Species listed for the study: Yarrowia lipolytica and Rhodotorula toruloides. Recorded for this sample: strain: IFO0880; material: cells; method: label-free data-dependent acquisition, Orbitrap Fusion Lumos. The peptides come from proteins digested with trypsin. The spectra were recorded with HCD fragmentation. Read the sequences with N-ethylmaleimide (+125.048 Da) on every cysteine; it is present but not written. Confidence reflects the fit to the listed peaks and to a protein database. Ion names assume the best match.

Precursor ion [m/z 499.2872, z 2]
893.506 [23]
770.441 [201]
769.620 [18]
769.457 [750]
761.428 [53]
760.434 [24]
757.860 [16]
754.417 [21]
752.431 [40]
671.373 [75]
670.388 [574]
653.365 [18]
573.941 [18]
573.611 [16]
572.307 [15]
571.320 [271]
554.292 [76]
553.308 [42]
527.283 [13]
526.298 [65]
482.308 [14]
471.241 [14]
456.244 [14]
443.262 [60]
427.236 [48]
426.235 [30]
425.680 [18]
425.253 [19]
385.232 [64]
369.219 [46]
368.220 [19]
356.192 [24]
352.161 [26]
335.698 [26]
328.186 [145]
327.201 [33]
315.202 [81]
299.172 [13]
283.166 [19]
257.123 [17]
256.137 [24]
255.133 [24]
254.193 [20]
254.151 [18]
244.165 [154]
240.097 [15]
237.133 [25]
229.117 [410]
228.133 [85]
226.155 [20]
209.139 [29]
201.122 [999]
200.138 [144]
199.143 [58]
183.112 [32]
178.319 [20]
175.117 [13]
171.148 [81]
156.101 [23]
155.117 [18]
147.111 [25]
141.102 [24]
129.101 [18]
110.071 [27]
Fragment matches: 129.10 y1-H2O, 147.11 y1, 171.15 int(VV-CO), 199.14 int(VV), 200.14 int(VQ-CO), 201.12 a2, 226.16 y2-H2O, 228.13 int(VQ), 229.12 b2, 244.17 y2, 257.12 int(QQ), 315.20 y3, 327.20 int(VVQ), 328.19 b3, 335.70 y6^2, 356.19 int(VQQ), 385.23 y7^2, 425.25 y4-H2O, 426.24 y4-NH3, 443.26 y4, 554.29 y5-NH3, 571.32 y5, 653.37 y6-NH3, 670.39 y6, 752.43 y7-NH3, 769.46 y7
Rank 1: N[+0.9840]IVVQQAPK - confident
Formula: C44H76N12O14; Calculated monoisotopic mass: 996.5604 Da; Matched intensity: 79%; Neutral mass: 996.560 Da; Order not shown by the fragments: N1-I2